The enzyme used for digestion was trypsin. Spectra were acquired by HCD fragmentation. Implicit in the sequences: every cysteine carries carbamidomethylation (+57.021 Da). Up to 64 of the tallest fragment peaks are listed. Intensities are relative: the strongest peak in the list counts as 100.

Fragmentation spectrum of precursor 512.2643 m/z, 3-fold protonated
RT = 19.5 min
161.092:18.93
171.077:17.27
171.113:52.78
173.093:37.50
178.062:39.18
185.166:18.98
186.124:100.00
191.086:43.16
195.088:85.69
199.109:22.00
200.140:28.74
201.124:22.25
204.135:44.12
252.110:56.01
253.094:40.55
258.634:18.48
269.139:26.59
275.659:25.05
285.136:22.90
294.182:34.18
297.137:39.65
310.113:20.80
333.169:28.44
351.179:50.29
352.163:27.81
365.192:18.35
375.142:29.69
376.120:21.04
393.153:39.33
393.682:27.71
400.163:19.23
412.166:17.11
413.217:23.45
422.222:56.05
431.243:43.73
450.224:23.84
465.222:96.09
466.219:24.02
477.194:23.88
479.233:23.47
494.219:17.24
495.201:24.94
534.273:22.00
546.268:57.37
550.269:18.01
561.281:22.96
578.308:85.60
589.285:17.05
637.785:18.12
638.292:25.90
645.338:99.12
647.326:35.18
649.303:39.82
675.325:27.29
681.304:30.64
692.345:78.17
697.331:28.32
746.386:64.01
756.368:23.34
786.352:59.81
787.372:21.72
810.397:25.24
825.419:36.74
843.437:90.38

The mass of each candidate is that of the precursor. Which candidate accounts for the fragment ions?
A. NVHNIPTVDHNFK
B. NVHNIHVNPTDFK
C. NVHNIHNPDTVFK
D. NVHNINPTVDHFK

Answer: D

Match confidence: 0.99
Peaks accounted for: 171.113 is internal-PT-28 | 186.124 is a2 | 199.109 is internal-PT | 201.124 is internal-TV | 252.110 is internal-HN | 253.094 is internal-DH | 285.136 is internal-HF | 294.182 is y2 | 333.169 is b3-18 | 351.179 is b3 | 352.163 is internal-VDH | 365.192 is internal-HNI | 400.163 is internal-DHF | 413.217 is y7-18^2 | 422.222 is y7^2 | 431.243 is y3 | 465.222 is b4 | 546.268 is y4 | 561.281 is b5-17 | 578.308 is b5 | 645.338 is y5 | 675.325 is b6-17 | 692.345 is b6 | 697.331 is internal-PTVDHF | 746.386 is y6 | 825.419 is y7-18 | 843.437 is y7